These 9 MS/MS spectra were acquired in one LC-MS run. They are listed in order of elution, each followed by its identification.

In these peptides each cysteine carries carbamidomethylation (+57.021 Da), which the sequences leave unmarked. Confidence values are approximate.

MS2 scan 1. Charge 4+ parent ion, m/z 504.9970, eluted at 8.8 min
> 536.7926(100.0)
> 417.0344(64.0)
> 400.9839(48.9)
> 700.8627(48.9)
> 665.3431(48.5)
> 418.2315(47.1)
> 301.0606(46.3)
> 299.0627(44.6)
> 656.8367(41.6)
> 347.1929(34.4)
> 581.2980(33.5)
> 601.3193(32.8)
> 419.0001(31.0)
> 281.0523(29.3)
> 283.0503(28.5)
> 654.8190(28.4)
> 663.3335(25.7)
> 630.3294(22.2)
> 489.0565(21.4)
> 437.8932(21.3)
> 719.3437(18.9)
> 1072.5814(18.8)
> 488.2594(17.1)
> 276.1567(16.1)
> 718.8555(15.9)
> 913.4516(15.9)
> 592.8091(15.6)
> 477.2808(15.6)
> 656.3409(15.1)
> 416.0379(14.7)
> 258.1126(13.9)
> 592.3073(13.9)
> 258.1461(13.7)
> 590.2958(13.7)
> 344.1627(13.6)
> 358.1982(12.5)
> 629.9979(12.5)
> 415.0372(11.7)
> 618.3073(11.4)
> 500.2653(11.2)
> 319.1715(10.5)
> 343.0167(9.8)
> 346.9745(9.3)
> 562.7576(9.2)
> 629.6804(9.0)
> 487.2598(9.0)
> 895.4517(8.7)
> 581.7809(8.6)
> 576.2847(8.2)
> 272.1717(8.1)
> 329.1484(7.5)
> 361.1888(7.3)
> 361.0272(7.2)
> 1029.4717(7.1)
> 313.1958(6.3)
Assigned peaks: 276.1567 is y2+ +EK, 347.1929 is y3+ +A, 418.2315 is y4+ +A, 581.2980 is y5+ +Y, 562.7576 is y10++, 590.2958 is b11++, 654.8190 is b12++ +E, 718.8555 is b13++ +Q, 258.1461 is y2-H2O+, 581.7809 is b11-NH3++
Candidate peptides: {"ALEAEKHNQSAEQYAAEK": "90%"}
Organism: Myxococcus xanthus

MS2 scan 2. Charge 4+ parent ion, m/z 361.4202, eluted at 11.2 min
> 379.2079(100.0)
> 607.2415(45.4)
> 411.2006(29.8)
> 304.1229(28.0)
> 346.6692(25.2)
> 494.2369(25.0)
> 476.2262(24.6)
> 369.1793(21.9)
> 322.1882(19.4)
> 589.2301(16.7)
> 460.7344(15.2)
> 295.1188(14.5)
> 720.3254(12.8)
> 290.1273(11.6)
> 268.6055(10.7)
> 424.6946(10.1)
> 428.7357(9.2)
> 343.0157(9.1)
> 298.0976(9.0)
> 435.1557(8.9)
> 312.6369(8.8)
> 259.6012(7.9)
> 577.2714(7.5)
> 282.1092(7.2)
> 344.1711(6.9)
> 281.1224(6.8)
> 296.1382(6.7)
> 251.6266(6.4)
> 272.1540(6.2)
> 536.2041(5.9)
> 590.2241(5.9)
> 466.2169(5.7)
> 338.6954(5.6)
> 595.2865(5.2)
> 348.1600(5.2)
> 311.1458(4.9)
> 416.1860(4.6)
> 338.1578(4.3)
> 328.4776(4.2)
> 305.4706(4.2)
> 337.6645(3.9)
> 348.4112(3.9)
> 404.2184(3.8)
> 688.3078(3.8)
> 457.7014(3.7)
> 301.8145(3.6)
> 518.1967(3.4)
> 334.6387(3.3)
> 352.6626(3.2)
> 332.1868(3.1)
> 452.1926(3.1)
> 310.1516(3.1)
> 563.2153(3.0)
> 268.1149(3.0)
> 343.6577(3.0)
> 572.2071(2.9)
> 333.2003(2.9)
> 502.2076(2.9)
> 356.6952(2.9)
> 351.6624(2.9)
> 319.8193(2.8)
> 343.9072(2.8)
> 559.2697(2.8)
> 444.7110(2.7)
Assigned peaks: 322.1882 is y2+ +FR, 379.2079 is y3+ +G, 595.2865 is y5+ +ES, 577.2714 is y5-H2O+
Candidate peptides: {"FM[Oxidation]LPEDVESGFR": "85%"}
Organism: Myxococcus xanthus

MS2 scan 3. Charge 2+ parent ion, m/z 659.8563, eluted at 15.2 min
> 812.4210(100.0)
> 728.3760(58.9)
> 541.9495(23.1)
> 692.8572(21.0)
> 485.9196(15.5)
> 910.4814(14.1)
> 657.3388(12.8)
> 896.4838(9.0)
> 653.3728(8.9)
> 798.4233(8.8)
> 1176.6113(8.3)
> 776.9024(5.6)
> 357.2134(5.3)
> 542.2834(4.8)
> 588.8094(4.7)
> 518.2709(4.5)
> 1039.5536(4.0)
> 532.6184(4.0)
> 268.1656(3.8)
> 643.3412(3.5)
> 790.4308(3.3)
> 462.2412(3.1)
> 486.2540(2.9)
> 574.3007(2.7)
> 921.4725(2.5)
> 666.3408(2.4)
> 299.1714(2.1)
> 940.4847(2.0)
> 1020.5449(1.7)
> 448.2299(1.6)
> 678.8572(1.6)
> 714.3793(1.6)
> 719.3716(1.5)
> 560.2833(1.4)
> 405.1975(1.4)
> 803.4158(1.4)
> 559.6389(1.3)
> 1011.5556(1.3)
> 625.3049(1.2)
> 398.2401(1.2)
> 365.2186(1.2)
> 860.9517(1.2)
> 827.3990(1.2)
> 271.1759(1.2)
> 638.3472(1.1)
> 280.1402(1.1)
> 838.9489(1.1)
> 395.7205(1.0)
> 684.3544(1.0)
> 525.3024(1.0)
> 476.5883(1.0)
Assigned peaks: 653.3728 is y6+, 790.4308 is y7+ +H, 395.7205 is y7++, 921.4725 is y8+ +M, 1020.5449 is y9+ +V, 299.1714 is b4+, 398.2401 is b5+ +V, 666.3408 is b7+ +MH, 271.1759 is a4+, 638.3472 is a7+
Candidate peptides: {"AGAVVMHPGPINR": "90%"}
Organism: Myxococcus xanthus

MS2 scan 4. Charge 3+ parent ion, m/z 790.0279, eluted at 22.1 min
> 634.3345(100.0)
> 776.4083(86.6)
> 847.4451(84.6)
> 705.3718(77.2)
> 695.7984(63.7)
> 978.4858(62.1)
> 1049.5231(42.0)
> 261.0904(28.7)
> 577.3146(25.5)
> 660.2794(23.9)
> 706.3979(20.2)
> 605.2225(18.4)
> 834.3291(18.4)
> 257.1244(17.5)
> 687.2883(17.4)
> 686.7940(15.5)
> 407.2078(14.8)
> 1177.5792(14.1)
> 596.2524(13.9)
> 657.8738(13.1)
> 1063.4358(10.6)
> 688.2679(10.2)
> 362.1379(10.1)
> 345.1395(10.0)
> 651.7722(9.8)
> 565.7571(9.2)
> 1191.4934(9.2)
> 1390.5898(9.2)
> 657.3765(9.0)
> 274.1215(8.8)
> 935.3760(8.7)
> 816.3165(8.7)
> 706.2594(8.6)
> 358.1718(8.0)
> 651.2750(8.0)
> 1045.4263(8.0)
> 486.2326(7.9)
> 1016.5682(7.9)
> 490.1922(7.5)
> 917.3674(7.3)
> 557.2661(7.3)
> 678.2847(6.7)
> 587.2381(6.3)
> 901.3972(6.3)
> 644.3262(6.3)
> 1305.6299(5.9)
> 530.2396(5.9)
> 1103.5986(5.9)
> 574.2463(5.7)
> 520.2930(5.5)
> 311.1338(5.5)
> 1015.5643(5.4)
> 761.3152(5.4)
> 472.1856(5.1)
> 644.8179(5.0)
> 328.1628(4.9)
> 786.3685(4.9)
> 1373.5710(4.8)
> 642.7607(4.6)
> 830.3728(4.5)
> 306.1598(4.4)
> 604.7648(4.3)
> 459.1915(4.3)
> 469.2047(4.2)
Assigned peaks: 306.1598 is y2+ +MR, 407.2078 is y3+ +T, 520.2930 is y4+ +I, 577.3146 is y5+ +G, 634.3345 is y6+ +G, 705.3718 is y7+ +A, 776.4083 is y8+ +A, 847.4451 is y9+ +A, 978.4858 is y10+ +M, 1049.5231 is y11+ +A, 1177.5792 is y12+ +Q, 1305.6299 is y13+ +Q, 261.0904 is b2+ +ME, 362.1379 is b3+ +T, 490.1922 is b4+ +Q, 605.2225 is b5+ +D, 834.3291 is b7+ +TQ, 935.3760 is b8+ +T, 1063.4358 is b9+ +Q, 1191.4934 is b10+ +Q, 1390.5898 is b12+ +QA, 472.1856 is b4-H2O+, 816.3165 is b7-H2O+, 917.3674 is b8-H2O+, 1045.4263 is b9-H2O+, 1373.5710 is b12-NH3+, 257.1244 is internal-QQ, 274.1215 is internal-AMA, 328.1628 is internal-QQA, 345.1395 is internal-TQD, 358.1718 is internal-QTQ, 486.2326 is internal-QTQQ
Candidate peptides: {"METQDTQTQQQAMAAAGGITMR": "99%"}
Organism: Myxococcus xanthus

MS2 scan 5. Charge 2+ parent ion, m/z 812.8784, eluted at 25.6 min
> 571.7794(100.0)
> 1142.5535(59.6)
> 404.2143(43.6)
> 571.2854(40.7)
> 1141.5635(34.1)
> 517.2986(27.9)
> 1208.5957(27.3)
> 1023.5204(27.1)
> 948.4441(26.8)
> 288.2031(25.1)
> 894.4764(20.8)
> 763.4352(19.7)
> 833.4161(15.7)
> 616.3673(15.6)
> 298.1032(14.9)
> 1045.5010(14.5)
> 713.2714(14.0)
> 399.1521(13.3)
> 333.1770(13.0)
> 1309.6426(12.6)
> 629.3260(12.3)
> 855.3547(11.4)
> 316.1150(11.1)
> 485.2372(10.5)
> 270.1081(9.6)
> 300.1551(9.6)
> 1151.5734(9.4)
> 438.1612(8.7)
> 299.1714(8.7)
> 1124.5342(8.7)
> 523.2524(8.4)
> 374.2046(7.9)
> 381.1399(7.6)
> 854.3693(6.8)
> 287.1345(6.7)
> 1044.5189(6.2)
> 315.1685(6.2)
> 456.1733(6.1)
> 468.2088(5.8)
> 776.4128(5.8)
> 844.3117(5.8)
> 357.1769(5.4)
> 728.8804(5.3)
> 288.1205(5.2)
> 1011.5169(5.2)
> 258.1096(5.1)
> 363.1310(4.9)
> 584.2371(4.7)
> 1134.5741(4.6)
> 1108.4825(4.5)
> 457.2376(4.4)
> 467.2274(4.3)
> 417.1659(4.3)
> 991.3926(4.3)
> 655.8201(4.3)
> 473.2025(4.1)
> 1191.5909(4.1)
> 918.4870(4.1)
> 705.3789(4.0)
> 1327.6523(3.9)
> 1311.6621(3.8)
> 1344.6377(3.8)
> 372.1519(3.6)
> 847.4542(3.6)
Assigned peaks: 333.1770 is y3+ +EGK, 404.2143 is y4+ +A, 517.2986 is y5+ +I, 616.3673 is y6+ +V, 763.4352 is y7+ +F, 894.4764 is y8+ +M, 1023.5204 is y9+ +E, 1151.5734 is y10+ +Q, 1208.5957 is y11+ +G, 1309.6426 is y12+ +T, 316.1150 is b3+ +EGE, 417.1659 is b4+ +T, 315.1685 is y3-H2O+, 298.1032 is b3-H2O+, 399.1521 is b4-H2O+, 456.1733 is b5-H2O+, 584.2371 is b6-H2O+, 713.2714 is b7-H2O+, 844.3117 is b8-H2O+, 991.3926 is b9-H2O+, 288.1205 is a3+, 258.1096 is internal-AEG, 287.1345 is internal-TGQ
Candidate peptides: {"EGETGQEMFVIAEGK": "99%"}
Organism: Myxococcus xanthus
Probably co-isolated: GELGQPPNGFPEDLR, charge 2, m/z 813.40; its peaks: 288.2031 is y2+, 300.1551 is b3+, 357.1769 is b4+, 485.2372 is b5+, 629.3260 is y5+, 833.4161 is y7+, 1044.5189 is y9+, 1141.5635 is y10+

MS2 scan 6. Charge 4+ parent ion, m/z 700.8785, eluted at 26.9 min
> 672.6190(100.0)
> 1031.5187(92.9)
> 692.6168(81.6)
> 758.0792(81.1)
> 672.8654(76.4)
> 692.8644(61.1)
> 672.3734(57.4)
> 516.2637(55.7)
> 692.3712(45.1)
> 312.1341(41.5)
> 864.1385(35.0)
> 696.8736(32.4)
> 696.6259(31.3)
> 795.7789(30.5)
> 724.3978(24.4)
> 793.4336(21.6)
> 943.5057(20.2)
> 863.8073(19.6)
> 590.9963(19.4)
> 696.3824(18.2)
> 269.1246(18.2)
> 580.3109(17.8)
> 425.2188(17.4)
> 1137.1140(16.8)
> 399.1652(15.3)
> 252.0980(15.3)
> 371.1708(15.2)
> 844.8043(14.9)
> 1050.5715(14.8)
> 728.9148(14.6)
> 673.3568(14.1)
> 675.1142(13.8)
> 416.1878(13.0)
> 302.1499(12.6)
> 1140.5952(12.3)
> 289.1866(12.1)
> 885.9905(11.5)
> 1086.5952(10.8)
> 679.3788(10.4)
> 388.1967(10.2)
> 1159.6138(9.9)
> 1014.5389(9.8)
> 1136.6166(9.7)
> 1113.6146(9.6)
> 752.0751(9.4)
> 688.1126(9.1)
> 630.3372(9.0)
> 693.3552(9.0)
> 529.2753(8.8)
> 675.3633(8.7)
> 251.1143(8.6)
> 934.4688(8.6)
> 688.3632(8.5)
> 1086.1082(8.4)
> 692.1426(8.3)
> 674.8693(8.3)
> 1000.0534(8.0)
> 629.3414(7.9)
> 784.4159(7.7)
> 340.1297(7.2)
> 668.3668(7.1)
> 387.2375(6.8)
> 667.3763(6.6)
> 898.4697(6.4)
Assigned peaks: 289.1866 is y3+ +AAK, 934.4688 is y9+, 1031.5187 is y10+ +P, 516.2637 is y10++, 1159.6138 is y11+ +K, 580.3109 is y11++, 679.3788 is y13++ +VV, 728.9148 is y14++ +V, 793.4336 is y15++ +E, 885.9905 is y17++ +GK, 590.9963 is y17+++, 943.5057 is y18++ +D, 629.3414 is y18+++, 1000.0534 is y19++ +I, 1050.5715 is y20++ +T, 724.3978 is y21+++ +A, 1136.6166 is y22++ +T, 758.0792 is y22+++, 795.7789 is y23+++ +I, 844.8043 is y24+++ +F, 863.8073 is y25+++ +G, 269.1246 is b3+ +NPG, 416.1878 is b4+ +F, 529.2753 is b5+ +I, 251.1143 is b3-H2O+, 252.0980 is b3-NH3+, 399.1652 is b4-NH3+, 898.4697 is b9-NH3+, 388.1967 is a4+, 696.3824 is prec-H2O++++, 696.6259 is prec-NH3++++, 302.1499 is internal-PGF, 696.8736 is prec-NH3++++ M+1, 864.1385 is y25+++ M+1, 1137.1140 is y22++ M+1
Candidate peptides: {"NPGFITATIDGKEVVVKPGTNMIEAAK": "99%"}

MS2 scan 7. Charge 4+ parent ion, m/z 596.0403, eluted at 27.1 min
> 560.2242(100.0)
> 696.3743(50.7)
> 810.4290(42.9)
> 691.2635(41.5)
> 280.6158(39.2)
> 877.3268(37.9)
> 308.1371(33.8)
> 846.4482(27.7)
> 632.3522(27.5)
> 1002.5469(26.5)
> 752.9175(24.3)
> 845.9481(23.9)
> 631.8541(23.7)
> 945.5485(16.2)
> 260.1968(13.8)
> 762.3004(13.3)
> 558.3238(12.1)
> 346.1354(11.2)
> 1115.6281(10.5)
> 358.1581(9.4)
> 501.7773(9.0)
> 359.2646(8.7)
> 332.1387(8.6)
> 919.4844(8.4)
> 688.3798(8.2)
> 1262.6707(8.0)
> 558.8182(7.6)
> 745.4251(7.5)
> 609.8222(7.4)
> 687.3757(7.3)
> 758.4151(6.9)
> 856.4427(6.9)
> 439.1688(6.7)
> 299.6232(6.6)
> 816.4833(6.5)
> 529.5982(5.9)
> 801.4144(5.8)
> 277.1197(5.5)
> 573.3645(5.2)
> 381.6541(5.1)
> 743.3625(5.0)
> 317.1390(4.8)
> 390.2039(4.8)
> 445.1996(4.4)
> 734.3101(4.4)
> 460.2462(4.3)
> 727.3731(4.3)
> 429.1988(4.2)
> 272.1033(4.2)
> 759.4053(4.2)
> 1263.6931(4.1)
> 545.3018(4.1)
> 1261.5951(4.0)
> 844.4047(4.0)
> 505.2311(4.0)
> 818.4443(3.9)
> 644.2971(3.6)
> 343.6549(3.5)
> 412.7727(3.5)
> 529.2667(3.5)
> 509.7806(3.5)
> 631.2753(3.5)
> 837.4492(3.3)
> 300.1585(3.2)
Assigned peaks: 260.1968 is y2+ +IK, 359.2646 is y3+ +V, 573.3645 is y5+ +VD, 688.3798 is y6+ +D, 816.4833 is y7+ +K, 1002.5469 is y9+ +GE, 501.7773 is y9++, 1115.6281 is y10+ +L, 558.3238 is y10++, 631.8541 is y11++ +F, 696.3743 is y12++ +E, 752.9175 is y13++ +I, 810.4290 is y14++ +D, 845.9481 is y15++ +A, 317.1390 is b2+ +CR, 445.1996 is b3+ +Q, 560.2242 is b4+ +D, 280.6158 is b4++, 691.2635 is b5+ +M, 346.1354 is b5++, 762.3004 is b6+ +A, 381.6541 is b6++, 877.3268 is b7+ +D, 439.1688 is b7++, 687.3757 is y12-H2O++, 272.1033 is b4-NH3++, 734.3101 is a6+, 277.1197 is internal-EF, 358.1581 is internal-DIE, 390.2039 is internal-IEF, 429.1988 is internal-ADIE, 505.2311 is internal-DIEF, 632.3522 is y11++ M+1, 846.4482 is y15++ M+1
Candidate peptides: {"CRQDMADIEFLGEKDVDVIK": "99%"}
Organism: Myxococcus xanthus

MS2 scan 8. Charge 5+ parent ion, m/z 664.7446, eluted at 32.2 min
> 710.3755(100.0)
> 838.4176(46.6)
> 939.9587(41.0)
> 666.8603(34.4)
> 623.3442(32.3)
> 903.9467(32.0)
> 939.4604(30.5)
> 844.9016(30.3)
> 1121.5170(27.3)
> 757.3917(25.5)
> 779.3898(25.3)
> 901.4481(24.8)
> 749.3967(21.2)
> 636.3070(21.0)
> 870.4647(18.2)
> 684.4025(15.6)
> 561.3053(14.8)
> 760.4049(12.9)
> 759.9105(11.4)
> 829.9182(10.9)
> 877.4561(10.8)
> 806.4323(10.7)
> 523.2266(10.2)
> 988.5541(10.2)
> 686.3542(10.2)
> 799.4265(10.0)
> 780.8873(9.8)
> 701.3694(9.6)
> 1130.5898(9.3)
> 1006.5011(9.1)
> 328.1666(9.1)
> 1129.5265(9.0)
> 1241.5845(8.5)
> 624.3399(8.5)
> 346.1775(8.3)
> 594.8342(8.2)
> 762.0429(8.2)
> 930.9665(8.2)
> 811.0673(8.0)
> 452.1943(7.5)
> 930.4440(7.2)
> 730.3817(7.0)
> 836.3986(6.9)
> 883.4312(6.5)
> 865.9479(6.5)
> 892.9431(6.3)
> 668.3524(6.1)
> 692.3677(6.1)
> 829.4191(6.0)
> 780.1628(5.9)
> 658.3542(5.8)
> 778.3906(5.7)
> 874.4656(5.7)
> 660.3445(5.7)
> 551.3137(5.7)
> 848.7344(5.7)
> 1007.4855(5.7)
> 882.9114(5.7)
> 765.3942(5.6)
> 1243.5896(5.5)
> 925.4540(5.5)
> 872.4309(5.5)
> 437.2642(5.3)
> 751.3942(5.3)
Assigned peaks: 437.2642 is y8++, 988.5541 is y9+ +D, 551.3137 is y10++ +I, 594.8342 is y11++ +S, 623.3442 is y12++ +G, 666.8603 is y13++ +S, 710.3755 is y14++ +S, 759.9105 is y15++ +V, 668.3524 is y19+++, 561.3053 is b5+, 658.3542 is b6+ +P, 844.9016 is b15++, 901.4481 is b16++ +L, 701.3694 is y14-H2O++, 751.3942 is y15-NH3++, 836.3986 is b15-NH3++, 892.9431 is b16-NH3++
Candidate peptides: {"DGFKLPDETEGKIEELVSSGSIDSIRPTATK": "90%"}
Organism: Myxococcus xanthus

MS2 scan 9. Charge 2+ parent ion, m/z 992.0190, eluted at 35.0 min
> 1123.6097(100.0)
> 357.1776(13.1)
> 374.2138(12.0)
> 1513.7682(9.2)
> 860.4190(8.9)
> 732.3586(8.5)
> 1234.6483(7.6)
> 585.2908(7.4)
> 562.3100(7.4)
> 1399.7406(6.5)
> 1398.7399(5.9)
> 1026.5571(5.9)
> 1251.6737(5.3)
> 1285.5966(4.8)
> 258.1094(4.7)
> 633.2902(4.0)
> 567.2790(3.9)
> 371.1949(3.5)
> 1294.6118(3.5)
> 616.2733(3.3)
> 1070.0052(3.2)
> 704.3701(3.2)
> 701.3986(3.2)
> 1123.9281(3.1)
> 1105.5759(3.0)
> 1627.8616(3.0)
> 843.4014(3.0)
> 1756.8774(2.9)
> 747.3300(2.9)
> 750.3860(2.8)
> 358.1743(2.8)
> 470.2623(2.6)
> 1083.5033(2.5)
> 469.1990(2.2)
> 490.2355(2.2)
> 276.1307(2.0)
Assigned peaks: 374.2138 is y4+, 701.3986 is y7+ +IVD, 1026.5571 is y10+ +PLD, 1123.6097 is y11+ +P, 562.3100 is y11++, 1251.6737 is y12+ +Q, 1398.7399 is y13+ +F, 1513.7682 is y14+ +D, 357.1776 is b3+ +VQE, 470.2623 is b4+ +L, 585.2908 is b5+ +D, 732.3586 is b6+ +F, 860.4190 is b7+ +Q, 1234.6483 is y12-NH3+, 567.2790 is b5-H2O+, 258.1094 is internal-QE, 371.1949 is internal-QEL, 1399.7406 is y13+ M+1
Candidate peptides: {"VQELDFQPPLDIVDGAAR": "90%"}
Organism: Myxococcus xanthus

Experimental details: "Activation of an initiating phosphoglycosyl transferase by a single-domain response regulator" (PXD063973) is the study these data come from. The sample comes from Myxococcus xanthus DK 1622. The sample: strain: DK1622 background; material: cells. Proteins were subjected to digestion with trypsin. How were the spectra acquired? On Orbitrap Exploris 480, using HCD.